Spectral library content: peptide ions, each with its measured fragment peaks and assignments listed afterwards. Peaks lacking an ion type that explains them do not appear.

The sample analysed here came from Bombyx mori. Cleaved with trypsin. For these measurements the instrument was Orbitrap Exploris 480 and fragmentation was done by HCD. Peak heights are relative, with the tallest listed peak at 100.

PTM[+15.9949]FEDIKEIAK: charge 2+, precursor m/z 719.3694
171.113 [83] a2+, 181.097 [27] b2-H2O+, 199.108 [58] b2+, 200.140 [17] y2-H2O+,
218.151 [93] y2+, 245.077 [16] internal ED, 249.091 [21] internal TM[+15.9949], 267.117 [13] internal M[+15.9949]F-CO,
295.111 [12] internal M[+15.9949]F, 328.133 [45] b3-H2O+, 331.235 [36] y3+, 346.144 [34] b3+,
371.231 [14] internal IKE, 392.145 [16] internal FED, 442.269 [23] y4-H2O+, 460.279 [34] y4+,
486.258 [12] internal EDIK, 554.257 [17] b9++, 588.369 [31] y5+, 620.319 [28] y10++,
638.845 [24] y11-CH4SO++, 670.845 [32] y11++, 673.284 [18] b6-CH4SO+, 687.372 [54] p-CH4SO++,
701.465 [38] y6+, 710.370 [13] p-H2O++, 737.282 [40] b6+, 816.487 [46] y7+,
850.369 [19] b7+, 945.529 [56] y8+, 1043.508 [13] b9-CH4SO+, 1092.598 [100] y9+,
1107.505 [15] b9+, 1175.635 [44] y10-CH4SO+, 1239.632 [28] y10+, 1276.680 [25] y11-CH4SO+,
1340.683 [18] y11+
Match confidence: 99%

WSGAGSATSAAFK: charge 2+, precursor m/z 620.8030
129.103 [82] y1-H2O+, 130.086 [27] y1-NH3+, 147.113 [98] y1+, 159.092 [100] imm(W),
246.122 [8] a2+, 274.119 [9] b2+, 294.182 [12] y2+, 313.129 [10] b3-H2O+,
365.220 [9] y3+, 436.257 [8] y4+, 506.266 [35] y5-NH3+, 523.290 [11] y5+,
624.336 [14] y6+, 695.375 [13] y7+, 782.407 [10] y8+, 839.429 [29] y9+,
910.465 [11] y10+, 967.488 [36] y11+, 1054.519 [33] y12+
Match confidence: 99%